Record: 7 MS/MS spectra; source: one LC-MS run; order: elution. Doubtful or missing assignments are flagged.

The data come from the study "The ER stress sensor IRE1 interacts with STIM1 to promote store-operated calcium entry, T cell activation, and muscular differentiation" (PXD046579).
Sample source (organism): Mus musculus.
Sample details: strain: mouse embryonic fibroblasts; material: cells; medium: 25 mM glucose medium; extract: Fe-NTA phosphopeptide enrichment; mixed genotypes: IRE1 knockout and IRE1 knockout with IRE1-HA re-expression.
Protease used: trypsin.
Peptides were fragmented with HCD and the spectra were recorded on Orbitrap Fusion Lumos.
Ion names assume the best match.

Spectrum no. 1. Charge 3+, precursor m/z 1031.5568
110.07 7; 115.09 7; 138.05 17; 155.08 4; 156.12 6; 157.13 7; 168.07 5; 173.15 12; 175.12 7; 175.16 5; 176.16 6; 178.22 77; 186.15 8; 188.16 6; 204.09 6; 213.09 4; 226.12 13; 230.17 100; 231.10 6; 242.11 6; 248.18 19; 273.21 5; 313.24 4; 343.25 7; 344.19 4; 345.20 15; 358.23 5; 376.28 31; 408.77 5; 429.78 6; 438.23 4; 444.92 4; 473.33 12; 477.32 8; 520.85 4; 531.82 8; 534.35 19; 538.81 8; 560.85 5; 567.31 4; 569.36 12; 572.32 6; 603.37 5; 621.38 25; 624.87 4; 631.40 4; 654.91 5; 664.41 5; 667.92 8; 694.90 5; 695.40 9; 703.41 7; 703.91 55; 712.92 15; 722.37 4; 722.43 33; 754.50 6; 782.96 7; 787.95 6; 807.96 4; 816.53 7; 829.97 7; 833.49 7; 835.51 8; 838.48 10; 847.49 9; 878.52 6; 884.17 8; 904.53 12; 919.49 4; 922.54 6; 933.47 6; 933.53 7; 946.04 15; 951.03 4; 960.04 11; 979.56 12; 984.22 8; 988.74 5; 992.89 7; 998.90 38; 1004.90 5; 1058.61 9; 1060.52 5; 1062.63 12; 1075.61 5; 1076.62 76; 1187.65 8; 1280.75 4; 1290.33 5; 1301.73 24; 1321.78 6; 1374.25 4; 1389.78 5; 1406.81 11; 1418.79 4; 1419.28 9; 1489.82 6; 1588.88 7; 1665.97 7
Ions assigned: y1 at 376.28, y2 at 477.32, y3 at 534.35, y4 at 621.38, y5 at 722.43, y6 at 835.51, y7 at 922.54, y8 at 979.56, y9 at 1076.62, y9(2+) at 538.81, y11 at 1301.73, y13 at 1489.82, y14 at 1588.88, b1 at 345.20, b3(2+) at 429.78, b8 at 1389.78, y4-H2O at 603.37, y7-H2O at 904.53, y9-H2O at 1058.61, y10-NH3 at 1187.65, b6-H3PO4(2+) at 569.36, b9-H3PO4 at 1406.81, b9-H3PO4(2+) at 703.91, b12-H3PO4(2+) at 847.49, b14-H3PO4(2+) at 960.04, p-H3PO4(3+) at 998.90, internal GP at 155.08, internal PD at 213.09, internal PQ at 226.12, internal PGS at 242.11, tag ion at 230.17
Possible peptides:
1. [+229.1629]-DK[+229.1629]RPLS[+79.9663]GPDVSTPQPGSLTSGTK[+229.1629] 0.90
2. [+229.1629]-DK[+229.1629]RPLSGPDVST[+79.9663]PQPGSLTSGTK[+229.1629] 0.05
Same sequence; the site is what is uncertain.

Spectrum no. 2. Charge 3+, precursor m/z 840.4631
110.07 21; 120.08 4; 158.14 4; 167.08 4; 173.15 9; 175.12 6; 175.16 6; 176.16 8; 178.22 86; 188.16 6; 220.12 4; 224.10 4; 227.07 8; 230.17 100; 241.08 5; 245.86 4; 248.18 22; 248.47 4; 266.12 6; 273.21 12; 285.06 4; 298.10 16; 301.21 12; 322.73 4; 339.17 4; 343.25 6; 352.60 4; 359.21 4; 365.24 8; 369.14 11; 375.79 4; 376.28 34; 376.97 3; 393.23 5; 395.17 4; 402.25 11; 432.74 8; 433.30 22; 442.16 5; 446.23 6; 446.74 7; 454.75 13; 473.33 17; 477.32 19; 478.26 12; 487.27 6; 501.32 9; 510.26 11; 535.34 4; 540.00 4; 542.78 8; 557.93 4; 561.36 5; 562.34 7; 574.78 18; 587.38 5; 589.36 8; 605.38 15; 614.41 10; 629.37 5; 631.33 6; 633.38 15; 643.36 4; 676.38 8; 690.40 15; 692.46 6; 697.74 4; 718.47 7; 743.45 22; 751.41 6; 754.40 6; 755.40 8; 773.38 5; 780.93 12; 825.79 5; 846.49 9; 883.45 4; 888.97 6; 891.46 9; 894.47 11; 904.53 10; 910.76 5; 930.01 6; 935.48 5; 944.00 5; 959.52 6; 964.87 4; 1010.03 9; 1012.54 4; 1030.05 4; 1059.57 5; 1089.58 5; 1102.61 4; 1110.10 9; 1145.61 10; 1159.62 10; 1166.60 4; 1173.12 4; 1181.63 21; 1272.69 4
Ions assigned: y1 at 376.28, y2 at 433.30, y3 at 562.34, y4 at 633.38, y6 at 846.49, y13(2+) at 780.93, y15(2+) at 888.97, y17(2+) at 1010.03, y18(2+) at 1059.57, y19(2+) at 1110.10, b1 at 301.21, b2 at 402.25, b3 at 501.32, b4 at 614.41, b5 at 743.45, b7 at 959.52, b15(2+) at 894.47, b16(2+) at 944.00, a1 at 273.21, a3 at 473.33, tag ion at 230.17
Possible peptides:
1. [+229.1629]-ATVLESEGTRESAINVAEGK[+229.1629] 0.99

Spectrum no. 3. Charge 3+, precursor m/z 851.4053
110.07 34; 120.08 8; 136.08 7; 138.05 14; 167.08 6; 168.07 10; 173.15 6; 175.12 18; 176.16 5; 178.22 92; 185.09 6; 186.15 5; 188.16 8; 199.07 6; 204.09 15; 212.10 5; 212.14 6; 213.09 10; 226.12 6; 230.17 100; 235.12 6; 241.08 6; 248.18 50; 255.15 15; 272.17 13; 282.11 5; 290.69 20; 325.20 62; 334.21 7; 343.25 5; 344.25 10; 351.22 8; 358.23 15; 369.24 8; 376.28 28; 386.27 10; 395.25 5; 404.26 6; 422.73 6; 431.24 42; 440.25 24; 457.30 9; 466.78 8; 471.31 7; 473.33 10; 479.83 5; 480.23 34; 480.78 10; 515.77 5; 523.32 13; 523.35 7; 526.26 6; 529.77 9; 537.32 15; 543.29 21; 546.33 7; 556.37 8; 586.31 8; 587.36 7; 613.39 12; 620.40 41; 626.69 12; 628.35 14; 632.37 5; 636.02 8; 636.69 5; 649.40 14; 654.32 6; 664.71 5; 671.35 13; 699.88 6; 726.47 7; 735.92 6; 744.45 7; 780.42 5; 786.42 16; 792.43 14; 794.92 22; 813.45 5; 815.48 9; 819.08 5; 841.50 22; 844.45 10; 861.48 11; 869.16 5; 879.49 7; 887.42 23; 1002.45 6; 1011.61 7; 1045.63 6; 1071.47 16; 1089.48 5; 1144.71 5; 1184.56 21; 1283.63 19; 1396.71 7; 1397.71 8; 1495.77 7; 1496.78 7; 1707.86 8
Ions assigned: y1 at 175.12, y2 at 272.17, y5 at 543.29, y6 at 671.35, y8 at 887.42, y9 at 1002.45, b1 at 386.27, b3(2+) at 290.69, b6(2+) at 480.23, b7(2+) at 529.77, b8(2+) at 586.31, y2-NH3 at 255.15, y5-NH3 at 526.26, y6-NH3 at 654.32, y10-H3PO4 at 1071.47, y11-H3PO4 at 1184.56, y12-H3PO4 at 1283.63, y13-H3PO4 at 1396.71, y14-H3PO4 at 1495.77, y16-H3PO4 at 1707.86, b4-H3PO4 at 649.40, b4-H3PO4(2+) at 325.20, b6-H3PO4 at 861.48, b6-H3PO4(2+) at 431.24, b7-H3PO4(2+) at 480.78, b8-H3PO4(2+) at 537.32, tag ion at 230.17, y13-H3PO4 13C at 1397.71, y14-H3PO4 13C at 1496.78
Possible peptides:
1. [+229.1629]-RPPS[+79.9663]PDVIVLS[+79.9663]DSEQPSSPR 0.99

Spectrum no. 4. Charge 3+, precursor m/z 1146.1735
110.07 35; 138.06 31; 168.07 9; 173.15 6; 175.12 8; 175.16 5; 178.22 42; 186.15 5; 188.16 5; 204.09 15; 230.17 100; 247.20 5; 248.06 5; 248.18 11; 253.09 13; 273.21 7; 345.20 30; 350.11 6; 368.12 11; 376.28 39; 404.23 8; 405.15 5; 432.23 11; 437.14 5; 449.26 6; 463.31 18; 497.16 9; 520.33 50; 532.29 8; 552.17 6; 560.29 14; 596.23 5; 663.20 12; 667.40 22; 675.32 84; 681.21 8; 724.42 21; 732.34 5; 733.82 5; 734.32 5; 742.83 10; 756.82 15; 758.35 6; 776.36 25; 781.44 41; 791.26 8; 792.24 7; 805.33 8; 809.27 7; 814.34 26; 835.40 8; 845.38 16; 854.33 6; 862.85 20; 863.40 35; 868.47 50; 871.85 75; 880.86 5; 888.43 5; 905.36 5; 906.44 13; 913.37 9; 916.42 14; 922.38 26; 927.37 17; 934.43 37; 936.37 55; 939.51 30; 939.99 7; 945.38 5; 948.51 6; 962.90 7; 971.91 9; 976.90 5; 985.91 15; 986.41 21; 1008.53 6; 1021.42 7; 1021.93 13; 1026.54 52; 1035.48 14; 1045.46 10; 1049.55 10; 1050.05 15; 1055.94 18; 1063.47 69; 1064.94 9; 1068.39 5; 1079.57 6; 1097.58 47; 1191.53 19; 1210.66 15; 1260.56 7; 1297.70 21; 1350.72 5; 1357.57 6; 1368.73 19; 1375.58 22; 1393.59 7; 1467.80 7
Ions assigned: y1 at 376.28, y2 at 463.31, y3 at 520.33, y4 at 667.40, y5 at 724.42, y6 at 781.44, y7 at 868.47, y8 at 939.51, y9 at 1026.54, y10 at 1097.58, y11 at 1210.66, y12 at 1297.70, y13 at 1368.73, y14 at 1467.80, b1 at 345.20, b2 at 432.23, b3 at 560.29, b4 at 675.32, b5 at 776.36, b6 at 863.40, b7 at 934.43, b8 at 1063.47, b9 at 1191.53, y9-H2O at 1008.53, y10-H2O at 1079.57, y13-H2O at 1350.72, b5-H2O at 758.35, b6-H2O at 845.38, b7-H2O at 916.42, b8-H2O at 1045.46, b10-H3PO4 at 1260.56, b11-H3PO4 at 1375.58, b12-H3PO4(2+) at 756.82, b13-H3PO4(2+) at 814.34, b14-H3PO4(2+) at 871.85, b15-H3PO4(2+) at 936.37, b16-H3PO4(2+) at 985.91, b17-H3PO4(2+) at 1021.42, b18-H3PO4(2+) at 1064.94, a2 at 404.23, a3 at 532.29, a6 at 835.40, a7 at 906.44, a8 at 1035.48, internal DH at 253.09, internal DHD at 368.12, internal HDDE at 497.16, imm. H at 110.07, tag ion at 230.17, b16-H3PO4(2+) 13C at 986.41, b17-H3PO4(2+) 13C at 1021.93
Possible peptides:
1. [+229.1629]-DSQDTSAEQS[+79.9663]DHDDEVASLASASGGFGSK[+229.1629] 0.99

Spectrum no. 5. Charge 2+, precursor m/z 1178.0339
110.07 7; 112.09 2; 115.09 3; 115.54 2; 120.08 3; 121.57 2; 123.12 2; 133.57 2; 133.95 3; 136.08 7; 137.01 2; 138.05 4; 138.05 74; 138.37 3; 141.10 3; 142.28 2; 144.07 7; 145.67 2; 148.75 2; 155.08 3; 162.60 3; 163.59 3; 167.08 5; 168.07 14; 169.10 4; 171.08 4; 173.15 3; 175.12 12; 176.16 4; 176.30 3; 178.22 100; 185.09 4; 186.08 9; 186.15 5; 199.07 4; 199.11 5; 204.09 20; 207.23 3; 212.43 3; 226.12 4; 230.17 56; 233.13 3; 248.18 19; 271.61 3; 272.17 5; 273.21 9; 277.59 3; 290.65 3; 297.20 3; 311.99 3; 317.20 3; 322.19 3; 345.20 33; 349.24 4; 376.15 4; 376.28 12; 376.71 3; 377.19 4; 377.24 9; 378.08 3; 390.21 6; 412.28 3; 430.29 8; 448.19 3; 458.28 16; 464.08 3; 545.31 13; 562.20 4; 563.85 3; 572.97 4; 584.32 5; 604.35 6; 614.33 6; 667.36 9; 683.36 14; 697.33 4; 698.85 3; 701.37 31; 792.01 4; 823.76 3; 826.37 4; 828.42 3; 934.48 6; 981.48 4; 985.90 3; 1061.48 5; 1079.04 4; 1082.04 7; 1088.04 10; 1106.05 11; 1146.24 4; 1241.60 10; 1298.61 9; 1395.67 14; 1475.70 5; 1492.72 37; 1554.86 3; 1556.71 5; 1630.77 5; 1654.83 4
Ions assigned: y1 at 175.12, y2 at 322.19, y4 at 584.32, y13 at 1556.71, b1 at 345.20, b2 at 458.28, b3 at 545.31, y5-CH4SO at 667.36, y8-CH4SO at 981.48, y10-CH4SO at 1241.60, y11-CH4SO at 1298.61, y12-CH4SO at 1395.67, y13-CH4SO at 1492.72, b4-H2O at 614.33, b5-H3PO4 at 701.37, a1 at 317.20, a2 at 430.29, imm. R-NH3 at 112.09, imm. F at 120.08, imm. Y at 136.08, tag ion at 230.17
Possible peptides:
1. [+229.1629]-DLSSS[+79.9663]PPGPYGQEM[+15.9949]YVFR 0.55
2. [+229.1629]-DLSS[+79.9663]SPPGPYGQEM[+15.9949]YVFR 0.35
Same sequence; the site is what is uncertain.

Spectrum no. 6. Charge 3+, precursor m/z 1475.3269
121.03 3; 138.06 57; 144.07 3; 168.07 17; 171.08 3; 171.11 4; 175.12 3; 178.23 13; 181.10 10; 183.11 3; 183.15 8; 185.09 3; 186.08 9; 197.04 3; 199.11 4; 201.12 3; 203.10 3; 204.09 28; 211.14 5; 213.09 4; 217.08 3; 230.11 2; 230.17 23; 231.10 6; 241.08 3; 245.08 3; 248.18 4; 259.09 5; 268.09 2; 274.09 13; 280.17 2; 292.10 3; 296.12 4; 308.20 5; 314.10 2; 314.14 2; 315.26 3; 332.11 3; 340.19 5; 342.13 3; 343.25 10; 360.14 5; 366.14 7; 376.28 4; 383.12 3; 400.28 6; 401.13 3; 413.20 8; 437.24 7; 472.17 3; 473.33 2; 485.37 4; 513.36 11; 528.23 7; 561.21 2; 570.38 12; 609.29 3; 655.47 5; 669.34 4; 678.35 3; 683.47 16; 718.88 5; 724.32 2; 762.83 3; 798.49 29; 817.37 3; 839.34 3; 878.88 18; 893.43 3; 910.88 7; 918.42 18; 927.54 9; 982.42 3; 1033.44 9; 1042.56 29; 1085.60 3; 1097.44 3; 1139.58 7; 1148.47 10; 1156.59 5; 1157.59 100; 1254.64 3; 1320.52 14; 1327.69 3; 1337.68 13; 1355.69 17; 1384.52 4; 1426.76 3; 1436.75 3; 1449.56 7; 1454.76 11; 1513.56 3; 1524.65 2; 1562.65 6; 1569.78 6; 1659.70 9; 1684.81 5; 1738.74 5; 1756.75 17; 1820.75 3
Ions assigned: y8 at 982.42, y9 at 1097.44, y12 at 1384.52, y13 at 1513.56, y16 at 1820.75, y16(2+) at 910.88, b1 at 343.25, b2 at 400.28, b3 at 513.36, b4 at 570.38, b5 at 683.47, b6 at 798.49, b7 at 927.54, b8 at 1042.56, b9 at 1157.59, b10 at 1254.64, b11 at 1355.69, b12 at 1454.76, b13 at 1569.78, b14 at 1684.81, y7-CH4SO at 817.37, y8-CH4SO at 918.42, y9-CH4SO at 1033.44, y10-CH4SO at 1148.47, y12-CH4SO at 1320.52, y13-CH4SO at 1449.56, y14-CH4SO at 1562.65, y15-CH4SO at 1659.70, y16-CH4SO at 1756.75, y16-CH4SO(2+) at 878.88, b9-H2O at 1139.58, b11-H2O at 1337.68, b12-H2O at 1436.75, a1 at 315.26, a3 at 485.37, a5 at 655.47, a11 at 1327.69, a12 at 1426.76, internal SAA at 230.11, internal DPT-H2O at 296.12, internal PPL at 308.20, internal DDT-H2O at 314.10, internal DPT at 314.14, internal DDT at 332.11, internal PLE at 340.19, internal TEE-H2O at 342.13, internal TEE at 360.14, internal DPTV at 413.20, internal PPLE at 437.24, internal PTVDD at 528.23, internal PPLEGD at 609.29, tag ion at 230.17
Possible peptides:
1. [+229.1629]-LGLGIDEDDPTVDDTSAAVTEEMPPLEGDDDTSRM[+15.9949]EEVD 0.99

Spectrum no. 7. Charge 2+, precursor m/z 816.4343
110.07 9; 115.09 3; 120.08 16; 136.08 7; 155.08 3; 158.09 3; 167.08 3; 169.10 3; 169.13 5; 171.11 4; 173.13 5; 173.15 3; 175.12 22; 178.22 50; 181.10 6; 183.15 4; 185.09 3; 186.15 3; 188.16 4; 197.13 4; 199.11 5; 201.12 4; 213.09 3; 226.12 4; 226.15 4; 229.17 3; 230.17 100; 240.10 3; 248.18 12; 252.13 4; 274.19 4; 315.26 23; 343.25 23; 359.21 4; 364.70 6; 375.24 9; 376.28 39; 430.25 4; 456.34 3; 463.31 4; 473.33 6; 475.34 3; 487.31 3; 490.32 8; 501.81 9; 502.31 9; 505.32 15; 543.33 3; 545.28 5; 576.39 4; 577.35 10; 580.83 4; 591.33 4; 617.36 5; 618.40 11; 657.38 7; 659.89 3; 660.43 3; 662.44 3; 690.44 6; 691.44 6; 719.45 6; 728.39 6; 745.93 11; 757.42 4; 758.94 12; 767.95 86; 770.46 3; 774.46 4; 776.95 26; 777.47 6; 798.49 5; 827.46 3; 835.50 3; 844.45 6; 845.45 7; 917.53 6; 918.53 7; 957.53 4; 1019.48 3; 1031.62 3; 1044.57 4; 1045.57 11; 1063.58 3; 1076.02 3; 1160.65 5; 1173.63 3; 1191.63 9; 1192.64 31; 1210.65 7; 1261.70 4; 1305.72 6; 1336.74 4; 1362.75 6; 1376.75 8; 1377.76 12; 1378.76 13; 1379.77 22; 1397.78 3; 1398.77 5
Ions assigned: y1 at 175.12, y2 at 274.19, y3 at 375.24, y5 at 617.36, b1 at 343.25, b2 at 490.32, b3 at 577.35, b4 at 690.44, b5 at 777.47, y1-NH3 at 158.09, y7-H3PO4 at 757.42, y8-H3PO4 at 844.45, y9-H3PO4 at 957.53, y10-H3PO4 at 1044.57, y11-H3PO4 at 1191.63, b7-H3PO4 at 917.53, a1 at 315.26, a4 at 662.44, imm. F at 120.08, tag ion at 230.17, b7-H3PO4 13C at 918.53
Possible peptides:
1. [+229.1629]-IFSLSGT[+79.9663]LETVR 0.95
Likely co-fragmented peptide: [+229.1629]-FVDHVFDEQVIDSLTVK[+229.1629] (3+, m/z 817.12): y1 at 376.28, y2 at 475.34, y3 at 576.39, b3 at 591.33, b4 at 728.39, b5 at 827.46